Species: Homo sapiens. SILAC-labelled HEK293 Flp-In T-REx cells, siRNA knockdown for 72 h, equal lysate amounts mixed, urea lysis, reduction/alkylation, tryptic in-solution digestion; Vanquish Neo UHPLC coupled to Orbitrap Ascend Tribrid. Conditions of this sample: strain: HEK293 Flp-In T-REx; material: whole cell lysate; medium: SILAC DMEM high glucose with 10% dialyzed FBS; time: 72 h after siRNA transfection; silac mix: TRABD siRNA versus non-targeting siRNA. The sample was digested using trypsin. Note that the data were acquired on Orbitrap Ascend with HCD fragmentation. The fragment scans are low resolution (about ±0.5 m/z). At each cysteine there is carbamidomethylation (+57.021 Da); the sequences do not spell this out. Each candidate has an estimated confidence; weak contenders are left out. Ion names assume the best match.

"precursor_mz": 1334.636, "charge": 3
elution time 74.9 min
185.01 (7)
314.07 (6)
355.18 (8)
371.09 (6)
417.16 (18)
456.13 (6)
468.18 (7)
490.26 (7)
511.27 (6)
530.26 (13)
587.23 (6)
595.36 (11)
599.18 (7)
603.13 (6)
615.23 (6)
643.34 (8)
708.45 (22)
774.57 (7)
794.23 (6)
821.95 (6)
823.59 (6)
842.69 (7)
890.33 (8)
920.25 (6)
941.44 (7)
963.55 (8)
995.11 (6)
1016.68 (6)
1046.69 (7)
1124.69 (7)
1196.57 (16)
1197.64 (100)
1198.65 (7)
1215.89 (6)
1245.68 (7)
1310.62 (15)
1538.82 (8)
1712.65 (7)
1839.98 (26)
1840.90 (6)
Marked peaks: y1+ (185.01); y2+ (314.07); y5+ (595.36); y6+ (708.45); y7+ (823.59); y10+ (1197.64); y11+ (1310.62); y13+ (1538.82); y16+ (1839.98); b10+ (963.55); b20++ (1016.68); b4-H2O+ (355.18); b7-NH3+ (643.34); y10+ M+1 (1198.65); y16+ M+1 (1840.90)
Possible peptides: {"TLSAISSSTDPTSYDGFGPFMPGFDIIPYNDLPALER[+10.0083]": 0.90}
Calculated mass: 4000.8956 Da
Matched intensity: 56%
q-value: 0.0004
Protein's organism: Homo sapiens
Measured neutral mass: 4000.886 Da